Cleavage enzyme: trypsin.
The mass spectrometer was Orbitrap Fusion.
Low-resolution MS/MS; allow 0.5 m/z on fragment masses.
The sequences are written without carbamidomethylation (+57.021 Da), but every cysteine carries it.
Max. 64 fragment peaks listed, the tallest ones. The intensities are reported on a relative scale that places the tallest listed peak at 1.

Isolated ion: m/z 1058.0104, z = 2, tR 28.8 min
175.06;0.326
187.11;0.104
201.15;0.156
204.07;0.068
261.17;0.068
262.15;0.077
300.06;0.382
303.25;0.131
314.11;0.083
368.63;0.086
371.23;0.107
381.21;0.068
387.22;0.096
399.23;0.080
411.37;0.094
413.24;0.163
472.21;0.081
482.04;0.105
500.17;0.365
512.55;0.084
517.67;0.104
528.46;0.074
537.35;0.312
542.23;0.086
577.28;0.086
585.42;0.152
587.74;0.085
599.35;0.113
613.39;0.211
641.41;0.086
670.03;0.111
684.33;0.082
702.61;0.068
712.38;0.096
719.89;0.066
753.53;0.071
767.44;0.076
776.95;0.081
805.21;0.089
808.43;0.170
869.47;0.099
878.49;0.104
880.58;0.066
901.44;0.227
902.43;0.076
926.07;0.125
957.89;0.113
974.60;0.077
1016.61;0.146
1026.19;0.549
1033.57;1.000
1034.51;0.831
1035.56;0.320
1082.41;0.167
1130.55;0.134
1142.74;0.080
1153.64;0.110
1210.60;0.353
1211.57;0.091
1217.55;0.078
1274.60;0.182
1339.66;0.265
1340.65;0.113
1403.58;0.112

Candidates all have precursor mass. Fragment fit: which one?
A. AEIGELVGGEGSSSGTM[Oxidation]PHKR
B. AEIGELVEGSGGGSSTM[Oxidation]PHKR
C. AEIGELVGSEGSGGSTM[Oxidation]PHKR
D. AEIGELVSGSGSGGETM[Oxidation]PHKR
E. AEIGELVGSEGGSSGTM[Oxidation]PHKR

The answer is B. Matched ions (b and y): 16 for A, 19 for B, 16 for C, 15 for D and 17 for E.

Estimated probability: 0.99
Fragment ions: y_1 at 175.06; y_2 at 303.25; y_4 at 537.35; y_5 at 684.33; y_9 at 1016.61; y_11 at 1130.55; y_12 at 1217.55; y_13 at 1274.60; y_14 at 1403.58; y_14²⁺ at 702.61; y_16²⁺ at 808.43; y_18²⁺ at 901.44; b_2 at 201.15; b_3 at 314.11; b_4 at 371.23; b_5 at 500.17; b_6 at 613.39; b_7 at 712.38; y_6-H2O at 767.44; y_10-H2O²⁺ at 528.46; b_9-H2O at 880.58; a_5 at 472.21; a_6 at 585.42